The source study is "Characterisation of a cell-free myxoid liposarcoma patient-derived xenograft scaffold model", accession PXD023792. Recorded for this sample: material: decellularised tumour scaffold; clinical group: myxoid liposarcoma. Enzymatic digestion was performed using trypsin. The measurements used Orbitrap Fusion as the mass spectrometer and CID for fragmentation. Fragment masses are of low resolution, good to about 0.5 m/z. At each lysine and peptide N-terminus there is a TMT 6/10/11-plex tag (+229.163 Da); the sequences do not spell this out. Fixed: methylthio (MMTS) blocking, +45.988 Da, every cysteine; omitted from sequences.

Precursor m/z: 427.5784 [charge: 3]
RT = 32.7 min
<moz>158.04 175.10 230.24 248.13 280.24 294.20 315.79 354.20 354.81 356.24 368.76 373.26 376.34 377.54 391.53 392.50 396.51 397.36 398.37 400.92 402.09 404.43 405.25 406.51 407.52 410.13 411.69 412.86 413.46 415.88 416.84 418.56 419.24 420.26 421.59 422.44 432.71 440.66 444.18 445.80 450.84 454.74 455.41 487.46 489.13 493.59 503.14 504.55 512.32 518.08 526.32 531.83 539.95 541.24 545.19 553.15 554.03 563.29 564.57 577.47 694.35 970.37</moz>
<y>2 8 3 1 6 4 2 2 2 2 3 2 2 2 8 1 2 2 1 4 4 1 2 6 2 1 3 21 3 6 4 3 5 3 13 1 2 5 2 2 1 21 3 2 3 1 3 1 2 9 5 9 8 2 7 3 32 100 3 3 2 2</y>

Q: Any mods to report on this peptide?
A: No, nothing to report.

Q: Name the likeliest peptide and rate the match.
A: KCTAPTR (confidence 99%)

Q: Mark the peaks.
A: 175.10: y1; 294.20: b1++; 368.76: b2++; 373.26: y3; 419.24: b3++; 421.59: parent-H2O+++; 454.74: b4++; 554.03: b6++; 694.35: y6